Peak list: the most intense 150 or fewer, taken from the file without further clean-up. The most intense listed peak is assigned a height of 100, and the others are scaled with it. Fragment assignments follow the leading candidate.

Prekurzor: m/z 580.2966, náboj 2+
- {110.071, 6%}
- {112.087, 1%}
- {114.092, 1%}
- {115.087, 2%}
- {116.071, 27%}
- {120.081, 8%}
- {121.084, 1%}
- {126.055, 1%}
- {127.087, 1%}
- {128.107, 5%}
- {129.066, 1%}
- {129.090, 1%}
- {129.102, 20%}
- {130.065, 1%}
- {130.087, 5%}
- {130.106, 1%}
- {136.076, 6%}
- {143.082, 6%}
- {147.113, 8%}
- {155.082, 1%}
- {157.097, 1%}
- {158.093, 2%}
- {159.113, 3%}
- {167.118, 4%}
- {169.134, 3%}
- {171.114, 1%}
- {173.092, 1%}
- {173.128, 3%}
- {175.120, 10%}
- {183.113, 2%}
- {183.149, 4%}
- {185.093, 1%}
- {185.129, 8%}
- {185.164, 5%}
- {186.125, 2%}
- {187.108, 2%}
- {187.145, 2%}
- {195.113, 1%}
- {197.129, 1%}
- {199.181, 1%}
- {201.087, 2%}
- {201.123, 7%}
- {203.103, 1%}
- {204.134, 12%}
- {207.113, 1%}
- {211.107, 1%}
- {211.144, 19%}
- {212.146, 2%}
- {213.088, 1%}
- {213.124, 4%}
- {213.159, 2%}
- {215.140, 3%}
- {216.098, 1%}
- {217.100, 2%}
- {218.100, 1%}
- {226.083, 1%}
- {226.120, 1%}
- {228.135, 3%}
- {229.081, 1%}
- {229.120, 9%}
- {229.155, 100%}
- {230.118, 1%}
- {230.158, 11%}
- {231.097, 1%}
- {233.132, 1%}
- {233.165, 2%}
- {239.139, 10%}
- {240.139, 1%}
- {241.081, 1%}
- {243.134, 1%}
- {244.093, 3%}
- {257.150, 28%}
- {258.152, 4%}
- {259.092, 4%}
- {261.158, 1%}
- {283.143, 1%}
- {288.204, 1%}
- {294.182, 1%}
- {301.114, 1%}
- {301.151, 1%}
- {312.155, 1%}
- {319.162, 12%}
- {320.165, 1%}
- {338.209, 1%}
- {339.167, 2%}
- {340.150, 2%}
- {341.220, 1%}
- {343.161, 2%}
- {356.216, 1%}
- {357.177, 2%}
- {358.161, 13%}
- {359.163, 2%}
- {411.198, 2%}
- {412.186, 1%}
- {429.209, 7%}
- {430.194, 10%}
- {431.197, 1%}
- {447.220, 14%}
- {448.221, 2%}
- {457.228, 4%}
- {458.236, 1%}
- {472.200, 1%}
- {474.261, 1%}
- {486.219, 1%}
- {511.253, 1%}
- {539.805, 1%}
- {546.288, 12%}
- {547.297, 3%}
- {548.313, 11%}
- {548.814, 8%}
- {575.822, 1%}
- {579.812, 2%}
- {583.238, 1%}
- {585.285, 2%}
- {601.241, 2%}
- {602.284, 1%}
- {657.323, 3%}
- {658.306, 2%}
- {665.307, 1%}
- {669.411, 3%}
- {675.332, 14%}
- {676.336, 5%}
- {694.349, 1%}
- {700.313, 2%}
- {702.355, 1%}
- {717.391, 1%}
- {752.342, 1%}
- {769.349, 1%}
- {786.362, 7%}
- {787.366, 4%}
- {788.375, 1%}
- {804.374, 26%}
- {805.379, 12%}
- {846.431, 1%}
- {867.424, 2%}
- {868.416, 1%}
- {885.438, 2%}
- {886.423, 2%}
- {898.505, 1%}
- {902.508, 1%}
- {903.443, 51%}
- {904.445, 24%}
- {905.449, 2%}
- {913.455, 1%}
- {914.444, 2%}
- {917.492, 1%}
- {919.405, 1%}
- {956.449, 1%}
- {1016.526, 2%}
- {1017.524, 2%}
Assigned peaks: 147.113: y1; 204.134: y2; 319.162: y3; 447.220: y4; 546.288: y5; 675.332: y6; 804.374: y7; 903.443: y8; 1016.526: y9; 257.150: b2; 356.216: b3; 129.102: y1-H2O; 130.087: y1-NH3; 186.125: y2-H2O; 187.108: y2-NH3; 301.151: y3-H2O; 429.209: y4-H2O; 430.194: y4-NH3; 657.323: y6-H2O; 658.306: y6-NH3; 786.362: y7-H2O; 885.438: y8-H2O; 886.423: y8-NH3; 239.139: b2-H2O; 338.209: b3-H2O; 116.071: a1; 229.155: a2; 185.164: internal-IV-CO; 201.123: internal-VE-CO; 211.107: internal-VE-H2O; 213.159: internal-IV; 216.098: internal-QD-CO; 228.135: internal-VQ; 229.120: internal-VE; 231.097: internal-EE-CO; 241.081: internal-EE-H2O; 244.093: internal-QD; 259.092: internal-EE; 301.114: internal-QDG; 339.167: internal-EVQ-H2O; 340.150: internal-VEE-H2O; 343.161: internal-VQD; 357.177: internal-EVQ; 358.161: internal-VEE; 457.228: internal-VEEV; 486.219: internal-EEVQ; 130.106: y1-H2O iso1; 230.158: a2 iso1; 258.152: b2 iso1; 320.165: y3 iso1; 359.163: internal-VEE iso1; 431.197: y4-NH3 iso1; 448.221: y4 iso1; 676.336: y6 iso1; 787.366: y7-H2O iso1; 788.375: y7-H2O iso2; 805.379: y7 iso1; 904.445: y8 iso1; 905.449: y8 iso2; 1017.524: y9 iso1
Possible sequences:
1. (+42.01)-TIVEEVQDGK (0.80)
Neutral mass: 1158.579 Da

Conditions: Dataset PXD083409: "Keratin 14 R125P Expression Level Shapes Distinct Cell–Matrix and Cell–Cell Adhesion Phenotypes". Source species: Homo sapiens. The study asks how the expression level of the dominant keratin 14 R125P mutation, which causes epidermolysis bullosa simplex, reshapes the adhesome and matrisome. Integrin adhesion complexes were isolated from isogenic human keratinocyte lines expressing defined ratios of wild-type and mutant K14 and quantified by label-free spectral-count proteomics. Recorded for this sample: material: integrin adhesion complexes from keratinocytes; time: 72 h culture; extract: DTBP-crosslinked integrin adhesion complex isolation, in-gel trypsin digestion. Proteins were subjected to digestion with trypsin. MS used: Q Exactive HF.